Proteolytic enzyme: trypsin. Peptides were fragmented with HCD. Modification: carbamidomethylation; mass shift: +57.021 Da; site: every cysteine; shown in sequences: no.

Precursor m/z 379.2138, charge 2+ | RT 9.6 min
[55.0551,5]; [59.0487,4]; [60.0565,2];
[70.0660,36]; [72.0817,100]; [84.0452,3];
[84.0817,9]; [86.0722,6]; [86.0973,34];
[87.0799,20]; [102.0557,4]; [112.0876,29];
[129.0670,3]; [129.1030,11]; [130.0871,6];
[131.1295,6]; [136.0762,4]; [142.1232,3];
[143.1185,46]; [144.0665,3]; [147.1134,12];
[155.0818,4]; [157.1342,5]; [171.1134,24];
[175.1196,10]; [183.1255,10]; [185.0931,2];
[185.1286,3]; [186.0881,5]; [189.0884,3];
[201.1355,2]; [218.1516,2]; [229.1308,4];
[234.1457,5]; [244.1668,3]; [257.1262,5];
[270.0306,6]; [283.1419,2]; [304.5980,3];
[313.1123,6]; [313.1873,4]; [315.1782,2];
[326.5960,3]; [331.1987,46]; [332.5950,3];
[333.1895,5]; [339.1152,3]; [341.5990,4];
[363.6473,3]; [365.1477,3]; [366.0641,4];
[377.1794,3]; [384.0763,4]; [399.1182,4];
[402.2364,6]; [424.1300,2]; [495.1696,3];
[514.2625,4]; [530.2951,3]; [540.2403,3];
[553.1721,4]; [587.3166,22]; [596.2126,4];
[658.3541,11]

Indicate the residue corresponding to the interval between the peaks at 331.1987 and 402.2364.
Observed difference: 71.0377. Matching residue: alanine (A). Residue mass: 71.0371.

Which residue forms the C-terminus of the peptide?
Lysine (K).

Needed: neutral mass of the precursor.
Evaluating 2 × (m/z − 1.00728) gives 756.413 Da.

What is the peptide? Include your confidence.
VAGGAAPSK 90%

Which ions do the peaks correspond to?
mz,ion
72.0817,imm(V)
143.1185,a_2
331.1987,y_3
70.0660,imm(P)
171.1134,b_2
587.3166,y_7
147.1134,y_1
658.3541,y_8
129.1030,y_1-H2O
84.0817,imm(K-NH3)
402.2364,y_4
130.0871,y_1-NH3
186.0881,AGG internal
234.1457,y_2
257.1262,AGGA internal
313.1873,y_3-H2O
530.2951,y_6
129.0670,AG internal
185.0931,PS internal

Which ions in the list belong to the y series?
y1, y2, y3, y4, y6, y7 and y8.

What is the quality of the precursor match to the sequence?
The calculated m/z is 379.2138, so the error is +0.1 ppm.

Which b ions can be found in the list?
b2.

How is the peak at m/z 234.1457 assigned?
Peak at m/z 234.1457, assigned y_2: the last 2 residues (SK), charge 1+.